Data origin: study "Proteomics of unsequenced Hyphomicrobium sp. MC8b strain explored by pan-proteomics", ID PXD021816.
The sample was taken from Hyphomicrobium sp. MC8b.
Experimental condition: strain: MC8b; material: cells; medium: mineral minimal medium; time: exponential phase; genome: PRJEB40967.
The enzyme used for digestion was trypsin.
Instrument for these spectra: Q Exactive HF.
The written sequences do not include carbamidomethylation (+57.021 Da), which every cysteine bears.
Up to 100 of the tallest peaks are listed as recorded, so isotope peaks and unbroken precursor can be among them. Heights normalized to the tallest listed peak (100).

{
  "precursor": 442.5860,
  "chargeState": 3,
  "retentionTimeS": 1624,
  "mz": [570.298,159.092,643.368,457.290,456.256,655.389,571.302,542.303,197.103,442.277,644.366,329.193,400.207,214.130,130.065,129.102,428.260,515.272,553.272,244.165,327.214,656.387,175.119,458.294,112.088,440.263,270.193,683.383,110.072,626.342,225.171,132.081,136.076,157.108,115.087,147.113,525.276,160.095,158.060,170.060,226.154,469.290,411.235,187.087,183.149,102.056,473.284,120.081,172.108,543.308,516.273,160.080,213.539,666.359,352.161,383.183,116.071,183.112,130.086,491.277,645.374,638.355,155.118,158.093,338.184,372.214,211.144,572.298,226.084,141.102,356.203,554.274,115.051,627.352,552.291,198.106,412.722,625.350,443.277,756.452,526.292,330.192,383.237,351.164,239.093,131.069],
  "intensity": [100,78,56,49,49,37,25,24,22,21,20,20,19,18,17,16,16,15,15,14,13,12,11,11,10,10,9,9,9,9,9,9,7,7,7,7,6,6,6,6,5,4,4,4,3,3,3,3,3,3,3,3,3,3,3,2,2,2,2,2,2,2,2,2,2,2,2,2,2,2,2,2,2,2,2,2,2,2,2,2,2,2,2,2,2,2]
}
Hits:
1) RLGENIWGRPK (confidence 99%)
Mods: none
Theoretical neutral mass: 1324.7364 Da
Error: -0.2 ppm
Share of listed intensity explained: 72%
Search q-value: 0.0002
Precursor neutral mass: 1324.736 Da
Order not fixed by the main ion series: R1-L2, G8-R9
Marked peaks: 102.06 is immonium E, 112.09 is immonium R-NH3, 129.10 is y(1)-H2O, 130.09 is y(1)-NH3, 147.11 is y(1), 159.09 is immonium W, 160.10 is immonium W isotope, 214.13 is GR internal, 226.15 is y(2)-H2O, 244.17 is y(2), 270.19 is b(2), 327.21 is b(3), 383.24 is y(3)-NH3, 400.21 is WGR internal, 428.26 is a(4), 440.26 is y(4)-NH3, 456.26 is b(4), 457.29 is y(4), 458.29 is y(4) isotope, 542.30 is a(5), 543.31 is a(5) isotope, 552.29 is b(5)-H2O, 553.27 is b(5)-NH3, 554.27 is b(5)-NH3 isotope, 570.30 is b(5), 571.30 is b(5) isotope, 626.34 is y(5)-NH3, 643.37 is y(5), 644.37 is y(5) isotope, 645.37 is y(5) 2nd isotope, 655.39 is a(6), 656.39 is a(6) isotope, 666.36 is b(6)-NH3, 683.38 is b(6), 756.45 is y(6)